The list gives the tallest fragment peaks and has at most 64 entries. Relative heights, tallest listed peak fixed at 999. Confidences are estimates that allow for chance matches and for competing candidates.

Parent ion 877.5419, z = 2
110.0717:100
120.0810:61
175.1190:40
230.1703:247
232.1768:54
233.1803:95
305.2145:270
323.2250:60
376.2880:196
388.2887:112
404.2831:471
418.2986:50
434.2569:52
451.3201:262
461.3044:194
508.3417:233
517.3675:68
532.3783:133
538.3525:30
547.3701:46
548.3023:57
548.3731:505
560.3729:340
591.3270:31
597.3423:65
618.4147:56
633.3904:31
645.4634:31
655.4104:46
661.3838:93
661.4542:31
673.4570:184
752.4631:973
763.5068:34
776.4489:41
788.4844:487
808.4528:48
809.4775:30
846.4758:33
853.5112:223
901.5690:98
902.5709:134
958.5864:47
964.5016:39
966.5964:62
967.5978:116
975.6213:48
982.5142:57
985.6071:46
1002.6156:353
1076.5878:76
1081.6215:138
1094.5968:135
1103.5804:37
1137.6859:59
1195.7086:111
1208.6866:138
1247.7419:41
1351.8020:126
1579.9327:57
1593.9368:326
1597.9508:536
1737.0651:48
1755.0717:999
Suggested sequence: (tmtpro)-VGVIDLTPFGK(tmtpro)
Posterior probability: 99%
Mods: a TMTpro tag on the N-terminus and a TMTpro tag on K11
Chemical formula: C70[13C]14H138N14[15N]4O21
Calculated monoisotopic mass: 1753.0635 Da
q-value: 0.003
From protein: L-amino-acid oxidase (DMGDH, A0A9F5N428)
Residues: 538-548
Protein's organism: Python bivittatus
Stretches of unproven order: none
Identified fragments: 120.0810 = imm. F, 305.2145 = tag ion, 376.2880 = a1, 404.2831 = b1, 451.3201 = y1, 461.3044 = b2, 508.3417 = y2, 532.3783 = a3, 560.3729 = b3, 645.4634 = a4, 655.4104 = y3, 673.4570 = b4, 752.4631 = y4, 788.4844 = b5, 853.5112 = y5, 901.5690 = b6, 966.5964 = y6, 1002.6156 = b7, 1081.6215 = y7

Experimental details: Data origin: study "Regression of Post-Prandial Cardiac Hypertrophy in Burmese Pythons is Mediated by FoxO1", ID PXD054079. The sample under study is from Python bivittatus. Sample conditions: material: heart ventricle tissue; mixed: pooled feeding timepoints (TMT multiplex). enzyme=trypsin. The data come from Q Exactive HF-X. Fragment m/z values are singly charged equivalents where a charge could be assigned, and as recorded otherwise.